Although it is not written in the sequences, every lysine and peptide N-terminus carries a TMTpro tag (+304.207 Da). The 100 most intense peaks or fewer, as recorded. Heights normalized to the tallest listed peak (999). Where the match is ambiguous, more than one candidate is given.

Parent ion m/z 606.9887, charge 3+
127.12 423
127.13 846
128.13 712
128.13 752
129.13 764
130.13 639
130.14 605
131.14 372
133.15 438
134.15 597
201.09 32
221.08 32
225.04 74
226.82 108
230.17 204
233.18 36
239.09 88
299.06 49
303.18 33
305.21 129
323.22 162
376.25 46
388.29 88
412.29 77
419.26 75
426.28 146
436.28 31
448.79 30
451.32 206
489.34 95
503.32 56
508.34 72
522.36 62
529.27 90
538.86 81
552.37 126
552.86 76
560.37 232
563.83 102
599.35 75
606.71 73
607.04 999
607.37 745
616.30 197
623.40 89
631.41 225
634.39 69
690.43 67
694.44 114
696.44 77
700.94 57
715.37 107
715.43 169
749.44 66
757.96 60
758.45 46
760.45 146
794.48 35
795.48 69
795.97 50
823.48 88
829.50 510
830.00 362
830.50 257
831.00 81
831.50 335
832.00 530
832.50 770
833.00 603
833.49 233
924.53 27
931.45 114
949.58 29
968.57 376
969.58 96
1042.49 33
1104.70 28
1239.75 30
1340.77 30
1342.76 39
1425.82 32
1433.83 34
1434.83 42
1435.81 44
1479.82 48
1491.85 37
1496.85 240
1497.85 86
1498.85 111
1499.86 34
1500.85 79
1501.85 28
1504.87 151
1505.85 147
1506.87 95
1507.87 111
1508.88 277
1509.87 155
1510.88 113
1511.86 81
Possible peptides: {"ALAAEQSEVSPEQR": "90%"}
Modifications: only the fixed ones
Precursor mass error: -0.1 ppm
Cleavages seen: 10 of 13
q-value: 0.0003
Precursor neutral mass: 1817.944 Da
Order not shown by the fragments: S7-E8, P11-E12, Q13-R14
Fragment assignments: 127.12: tag reporter, 127.13: tag reporter, 128.13: tag reporter, 128.13: tag reporter, 129.13: tag reporter, 130.13: tag reporter, 130.14: tag reporter, 131.14: tag reporter, 133.15: tag reporter, 134.15: tag reporter, 303.18: y2, 305.21: whole tag, 376.25: b1, 489.34: b2, 529.27: y4, 560.37: b3, 616.30: y5, 631.41: b4, 715.37: y6, 760.45: b5, 931.45: y8, 1042.49: y9-NH3

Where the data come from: Cleavage enzyme: trypsin. The peptides were measured on Orbitrap Fusion Lumos.